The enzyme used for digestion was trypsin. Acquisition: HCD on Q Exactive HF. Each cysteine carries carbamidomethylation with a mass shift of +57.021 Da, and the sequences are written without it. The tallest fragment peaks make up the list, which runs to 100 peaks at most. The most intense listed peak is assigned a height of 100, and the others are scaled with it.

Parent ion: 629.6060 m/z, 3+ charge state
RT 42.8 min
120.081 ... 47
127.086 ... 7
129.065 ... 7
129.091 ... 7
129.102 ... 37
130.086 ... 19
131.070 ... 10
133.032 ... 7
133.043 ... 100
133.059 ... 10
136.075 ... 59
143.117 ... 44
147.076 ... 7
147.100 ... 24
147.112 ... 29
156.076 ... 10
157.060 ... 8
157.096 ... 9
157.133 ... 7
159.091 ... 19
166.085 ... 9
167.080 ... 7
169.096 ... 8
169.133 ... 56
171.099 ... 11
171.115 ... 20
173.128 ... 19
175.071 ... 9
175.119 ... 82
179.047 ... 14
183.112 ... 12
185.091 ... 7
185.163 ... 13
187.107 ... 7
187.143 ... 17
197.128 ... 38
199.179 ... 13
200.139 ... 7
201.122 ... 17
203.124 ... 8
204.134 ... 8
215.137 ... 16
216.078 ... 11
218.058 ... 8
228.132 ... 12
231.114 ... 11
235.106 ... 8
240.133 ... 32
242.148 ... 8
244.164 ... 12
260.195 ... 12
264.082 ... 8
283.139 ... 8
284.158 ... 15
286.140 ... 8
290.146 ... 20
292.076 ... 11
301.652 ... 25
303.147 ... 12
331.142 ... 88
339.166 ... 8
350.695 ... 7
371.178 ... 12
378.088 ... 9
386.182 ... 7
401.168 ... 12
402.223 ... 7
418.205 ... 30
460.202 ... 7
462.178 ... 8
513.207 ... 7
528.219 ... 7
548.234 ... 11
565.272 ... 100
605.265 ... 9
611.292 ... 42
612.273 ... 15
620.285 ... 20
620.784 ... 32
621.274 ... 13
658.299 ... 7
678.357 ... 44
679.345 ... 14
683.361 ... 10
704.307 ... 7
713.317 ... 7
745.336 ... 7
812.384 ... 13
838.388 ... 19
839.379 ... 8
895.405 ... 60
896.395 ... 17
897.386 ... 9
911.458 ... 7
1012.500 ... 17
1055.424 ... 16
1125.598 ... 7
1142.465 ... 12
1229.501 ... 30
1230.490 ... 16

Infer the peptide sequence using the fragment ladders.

The neutral mass calculated from the precursor m/z 629.6060 and charge 3+ is 1885.796 Da.

y ions in order from the C-terminus, measured from water plus a proton (19.018):
y1 175.119: +156.101 = R
y2 290.146: +115.027 = D
y3 418.205: +128.059 = Q
y4 565.272: +147.067 = F
y5 678.357: +113.085 = L/I
y6 838.388: +160.031 = C(+57.02)
y7 895.405: +57.017 = G
y8 1055.424: +160.019 = C(+57.02)
y9 1142.465: +87.041 = S
y10 1229.501: +87.036 = S
Mass difference, last y ion to MH+: 657.30 = a gap of unknown composition

From the N-terminus, the b series, with one proton (1.007) as its origin:
b2 171.115: +170.108 = maybe A + V, or G + L/I; order not shown
b3 331.142: +160.027 = C(+57.02)
b4 462.178: +131.036 = M
b6 658.299: +196.121 = maybe P + V; order not shown
b7 745.336: +87.037 = S

Result: (170.108 Da)CM(196.121 Da)SSCGCLFQDR, incomplete where a mass is shown. Mass does not tell L from I, so L stands for either.

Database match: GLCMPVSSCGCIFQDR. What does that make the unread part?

Gap 170.108 -> GL (170.106)
Gap 196.121 -> PV (196.121)
Whole peptide: calculated 1885.794 Da, measured 1885.796.

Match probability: 99%
Labelled peaks:
m/z 120.081: imm(F)
m/z 133.043: imm(C(cam))
m/z 143.117: a2
m/z 171.115: b2
m/z 175.119: y1
m/z 283.139: y4^2+
m/z 284.158: int. PVS
m/z 290.146: y2
m/z 303.147: a3
m/z 331.142: b3
m/z 378.088: int. CGC
m/z 418.205: y3
m/z 462.178: b4
m/z 528.219: y8^2+
m/z 565.272: y4
m/z 658.299: b6
m/z 678.357: y5
m/z 704.307: y12-H2O^2+
m/z 713.317: y12^2+
m/z 745.336: b7
m/z 838.388: y6
m/z 895.405: y7
m/z 1055.424: y8
m/z 1142.465: y9
m/z 1229.501: y10